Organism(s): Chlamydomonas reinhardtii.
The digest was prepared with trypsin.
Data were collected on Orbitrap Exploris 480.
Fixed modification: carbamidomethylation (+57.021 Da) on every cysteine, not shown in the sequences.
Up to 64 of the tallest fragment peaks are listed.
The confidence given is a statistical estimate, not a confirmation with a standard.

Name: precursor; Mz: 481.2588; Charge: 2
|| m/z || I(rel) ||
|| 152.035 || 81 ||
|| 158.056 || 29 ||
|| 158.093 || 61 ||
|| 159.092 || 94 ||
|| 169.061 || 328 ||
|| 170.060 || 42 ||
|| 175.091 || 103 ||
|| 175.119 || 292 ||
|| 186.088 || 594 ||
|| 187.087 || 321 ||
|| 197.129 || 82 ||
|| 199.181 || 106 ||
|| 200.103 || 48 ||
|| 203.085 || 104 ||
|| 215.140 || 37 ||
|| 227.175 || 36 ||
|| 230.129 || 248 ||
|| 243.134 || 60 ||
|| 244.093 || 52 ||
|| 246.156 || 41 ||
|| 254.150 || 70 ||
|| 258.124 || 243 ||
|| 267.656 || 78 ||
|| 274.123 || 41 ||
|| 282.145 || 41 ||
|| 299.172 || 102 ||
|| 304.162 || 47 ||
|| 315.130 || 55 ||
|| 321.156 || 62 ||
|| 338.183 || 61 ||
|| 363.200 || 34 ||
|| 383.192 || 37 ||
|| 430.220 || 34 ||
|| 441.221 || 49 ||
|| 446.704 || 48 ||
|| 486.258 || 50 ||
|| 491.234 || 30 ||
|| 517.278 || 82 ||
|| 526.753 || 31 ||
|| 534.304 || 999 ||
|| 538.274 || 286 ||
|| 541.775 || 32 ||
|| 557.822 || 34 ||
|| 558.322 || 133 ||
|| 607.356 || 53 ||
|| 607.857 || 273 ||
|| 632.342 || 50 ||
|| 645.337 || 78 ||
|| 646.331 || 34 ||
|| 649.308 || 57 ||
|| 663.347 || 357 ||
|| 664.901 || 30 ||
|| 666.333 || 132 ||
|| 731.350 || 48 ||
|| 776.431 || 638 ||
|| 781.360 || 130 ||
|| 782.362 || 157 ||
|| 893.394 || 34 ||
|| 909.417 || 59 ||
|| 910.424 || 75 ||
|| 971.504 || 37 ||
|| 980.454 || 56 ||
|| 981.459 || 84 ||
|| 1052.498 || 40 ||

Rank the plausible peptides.
GQLEPVYR (prob. 99%)

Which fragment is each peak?
534.304 y4+ | 776.431 y6+ | 186.088 b2+ | 663.347 y5+ | 169.061 b2-NH3+ | 175.119 y1+ | 299.172 b3+ | 517.278 y4-NH3+ | 197.129 int PV | 267.656 y4++ | 645.337 y5-H2O+ | 321.156 y2-NH3+ | 338.183 y2+ | 158.093 a2+ | 243.134 int LE | 282.145 b3-NH3+ | 215.140 int LE-CO
Likely interfering peptide: AWMAAQDQPHER (3+, m/z 480.55): 258.124 b2+ | 304.162 y2+ | 441.221 y3+ | 538.274 y4+ | 666.333 y5+ | 781.360 y6+ | 909.417 y7+ | 980.454 y8+